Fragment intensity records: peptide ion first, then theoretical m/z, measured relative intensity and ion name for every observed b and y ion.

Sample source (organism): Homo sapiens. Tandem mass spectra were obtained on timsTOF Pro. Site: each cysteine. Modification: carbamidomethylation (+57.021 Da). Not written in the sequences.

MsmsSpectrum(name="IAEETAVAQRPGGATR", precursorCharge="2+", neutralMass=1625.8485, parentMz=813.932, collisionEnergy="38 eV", moz=[443.214,461.247,544.261,558.299,913.463,913.496], i=[100,18,39,34,37,18], label=["b4","y5","b5","y6","b9","y9"])

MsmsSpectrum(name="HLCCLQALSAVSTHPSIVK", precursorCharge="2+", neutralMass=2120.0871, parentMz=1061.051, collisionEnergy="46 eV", moz=[251.150,543.350,571.212,680.409,781.457,868.489,883.391,996.475,1038.594], i=[72,100,68,18,58,37,77,19,46], label=["b2","y5","b4","y6","y7","y8","b7","b8","y10"])

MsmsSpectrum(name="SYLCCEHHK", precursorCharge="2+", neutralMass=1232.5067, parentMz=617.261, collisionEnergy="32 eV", moz=[251.103,284.172,364.187,421.231,550.273,870.335,950.349,983.419], i=[45,71,55,35,100,94,63,17], label=["b2","y2","b3","y3","y4","y6","b7","y7"])

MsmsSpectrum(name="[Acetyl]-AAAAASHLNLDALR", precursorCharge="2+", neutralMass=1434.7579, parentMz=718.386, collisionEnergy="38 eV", moz=[256.129,288.203,327.166,359.240,398.203,474.267,485.235,587.351,622.294,701.394,735.378,814.478,849.421,951.537,962.505,1038.569,1077.532,1109.606,1180.643], i=[22,40,77,35,72,48,17,61,9,100,52,57,26,56,24,38,9,31,57], label=["b3","y2","b4","y3","b5","y4","b6","y5","b7","y6","b8","y7","b9","y8","b10","y9","b11","y10","y11"])

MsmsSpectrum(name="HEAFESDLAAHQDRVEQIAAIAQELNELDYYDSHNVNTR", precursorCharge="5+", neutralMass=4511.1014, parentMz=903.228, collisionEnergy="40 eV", moz=[267.109,276.167,338.146,390.210,414.210,465.204,471.723,485.214,489.278,500.722,553.255,603.321,604.770,614.257,634.786,668.799,692.300,726.313,740.380,748.842,813.363,816.316,827.412,870.385,918.419,926.927,929.400,942.439,982.448,991.448,1038.990,1055.477,1074.509,1090.996,1105.502,1110.027,1147.538,1166.569,1183.056,1218.575,1266.117,1268.565,1330.639,1383.592], i=[63,42,66,66,56,33,36,20,48,71,59,30,27,11,11,57,40,29,10,77,49,40,43,32,45,69,39,60,54,10,84,100,64,52,23,42,23,20,10,9,34,9,9,26], label=["b2","y2","b3","y3","y7^2","b8^2","y8^2","b4","y4","b9^2","y9^2","y5","b11^2","b5","y10^2","b12^2","y11^2","b13^2","y6","y12^2","y13^2","b7","y7","y14^2","b16^2","y15^2","b8","y8","b17^2","y16^2","b18^2","y17^2","b19^2","y18^2","y9","b20^2","y19^2","b21^2","y20^2","y21^2","b23^2","y10","b24^2","y11"])

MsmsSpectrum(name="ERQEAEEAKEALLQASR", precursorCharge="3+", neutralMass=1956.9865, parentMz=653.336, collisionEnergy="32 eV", moz=[262.151,286.151,307.648,333.188,344.211,372.170,379.730,414.210,436.691,444.251,461.247,472.209,508.298,536.257,543.252,543.817,574.331,600.778,608.338,614.289,636.297,672.859,687.415,692.839,708.378,743.332,749.381,758.452,772.899,813.410,836.929,848.929,872.374,887.495,892.445,943.412,1015.589,1071.506,1086.627,1200.549,1271.586,1344.712], i=[13,11,3,12,3,12,9,12,20,16,74,9,42,19,29,27,96,49,16,30,65,9,64,26,3,56,7,100,8,13,10,7,48,93,6,51,8,14,6,2,2,2], label=["y2","b2","b5^2","y3","y6^2","b6^2","y7^2","b3","b7^2","y8^2","y4","b8^2","y9^2","b9^2","b4","y10^2","y5","b10^2","y11^2","b5","b11^2","y12^2","y6","b12^2","y13^2","b6","b13^2","y7","y14^2","b14^2","y15^2","b15^2","b7","y8","b16^2","b8","y9","b9","y10","b10","b11","y12"])

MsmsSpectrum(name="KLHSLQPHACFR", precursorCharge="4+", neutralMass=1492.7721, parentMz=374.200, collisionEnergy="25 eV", moz=[322.187,345.661,379.245,394.187,482.218,553.255,579.361,690.314,787.367], i=[80,100,83,46,42,98,30,85,48], label=["y2","y5^2","b3","y6^2","y3","y4","b5","y5","y6"])